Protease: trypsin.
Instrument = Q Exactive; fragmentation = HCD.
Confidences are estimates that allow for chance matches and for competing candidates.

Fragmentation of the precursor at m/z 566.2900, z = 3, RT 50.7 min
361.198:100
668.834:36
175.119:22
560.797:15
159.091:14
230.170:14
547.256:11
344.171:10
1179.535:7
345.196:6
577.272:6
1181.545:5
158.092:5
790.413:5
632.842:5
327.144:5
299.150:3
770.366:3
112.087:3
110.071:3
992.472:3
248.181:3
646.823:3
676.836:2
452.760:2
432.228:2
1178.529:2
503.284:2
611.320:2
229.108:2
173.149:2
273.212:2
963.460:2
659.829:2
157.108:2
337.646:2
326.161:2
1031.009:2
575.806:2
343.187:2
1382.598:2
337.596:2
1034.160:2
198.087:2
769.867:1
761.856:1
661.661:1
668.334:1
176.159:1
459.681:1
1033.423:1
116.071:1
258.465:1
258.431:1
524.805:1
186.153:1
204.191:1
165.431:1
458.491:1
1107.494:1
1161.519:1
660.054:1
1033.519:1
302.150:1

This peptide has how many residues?
Residue count: 10.

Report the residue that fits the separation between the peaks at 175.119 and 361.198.
Observed difference: 186.079. Matching residue: tryptophan (W). Residue mass: 186.079.

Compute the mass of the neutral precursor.
It is 1695.848 Da, since (m/z − 1.00728) × 3 gives that value.

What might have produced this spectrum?
#1 [+229.1629]-DSDK[+229.1629]TDTDWR 99%

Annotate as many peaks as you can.
y1 +R (175.119), y2 +W (361.198), y4 +TD (577.272), y7 2+ +K[+229.1629]TD (575.806), y9 2+ +SD (676.836), b1 +[+229.1629]-D (345.196), b2 +S (432.228), b3 +D (547.256), b4 2+ +K[+229.1629] (452.760), b5 2+ +T (503.284), b6 2+ +D (560.797), b7 2+ +T (611.320), b8 2+ +D (668.834), y1-H2O (157.108), y1-NH3 (158.092), y2-H2O (343.187), y2-NH3 (344.171), y5-H2O 2+ (337.646), b8-H2O 2+ (659.829), immonium R-NH3 (112.087), immonium W (159.091), whole tag (230.170)